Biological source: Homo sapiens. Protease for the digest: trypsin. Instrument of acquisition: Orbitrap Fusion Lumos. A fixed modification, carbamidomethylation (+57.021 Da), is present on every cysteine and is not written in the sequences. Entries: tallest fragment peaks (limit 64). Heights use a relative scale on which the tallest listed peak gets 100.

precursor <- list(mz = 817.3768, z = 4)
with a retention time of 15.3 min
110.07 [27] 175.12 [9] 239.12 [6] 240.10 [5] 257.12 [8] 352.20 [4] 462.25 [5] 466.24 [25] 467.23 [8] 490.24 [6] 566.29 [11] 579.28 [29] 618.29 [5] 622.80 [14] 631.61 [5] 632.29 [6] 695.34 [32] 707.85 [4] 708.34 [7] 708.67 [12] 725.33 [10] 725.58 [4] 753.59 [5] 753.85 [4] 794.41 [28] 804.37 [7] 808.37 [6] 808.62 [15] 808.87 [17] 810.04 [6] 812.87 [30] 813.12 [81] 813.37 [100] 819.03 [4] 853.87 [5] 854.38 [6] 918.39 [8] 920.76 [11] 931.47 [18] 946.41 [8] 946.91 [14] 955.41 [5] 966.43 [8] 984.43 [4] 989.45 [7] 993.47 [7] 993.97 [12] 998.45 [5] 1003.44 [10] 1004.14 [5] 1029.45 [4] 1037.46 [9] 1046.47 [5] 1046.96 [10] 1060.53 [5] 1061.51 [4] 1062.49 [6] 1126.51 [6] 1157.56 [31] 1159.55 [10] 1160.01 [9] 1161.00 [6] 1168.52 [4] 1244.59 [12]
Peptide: QQLHGQEQGHHGQEEQ(+0.98)GLSPEHVEVYER (0.45); QQLHGQEQGHHGQ(+0.98)EEQGLSPEHVEVYER (0.40)
Protein: Protamine-2 (PRM2, P04554); Residues: 19-46; Protein's organism: Homo sapiens; Precursor neutral mass: 3265.478 Da
Annotated peaks, assuming the first: y_1 at 175.12, y_3 at 467.23, y_4 at 566.29, y_5 at 695.34, y_6 at 794.41, y_7 at 931.47, y_7++ at 466.24, y_9 at 1157.56, y_9++ at 579.28, y_10 at 1244.59, y_10++ at 622.80, y_12++ at 707.85, y_17++ at 993.97, y_18++ at 1062.49, y_18+++ at 708.67, y_24+++ at 920.76, y_25+++ at 966.43, y_26+++ at 1004.14, b_2 at 257.12, b_17++ at 955.41, b_21++ at 1168.52, b_2-H2O at 239.12, b_2-NH3 at 240.10, b_3-H2O at 352.20, b_4-NH3 at 490.24, b_7-NH3 at 804.37, b_9-NH3 at 989.45, b_10-NH3 at 1126.51, b_11-NH3++ at 632.29, b_15-NH3++ at 853.87, b_16-NH3++ at 918.39, b_17-H2O++ at 946.41, b_17-NH3++ at 946.91, b_18-NH3++ at 1003.44, b_19-H2O++ at 1046.47, b_19-NH3++ at 1046.96, b_21-NH3++ at 1160.01, precursor-H2O++++ at 812.87, precursor-NH3++++ at 813.12, immonium H at 110.07, precursor-NH3++++ isotope at 813.37, b_15-NH3++ isotope at 854.38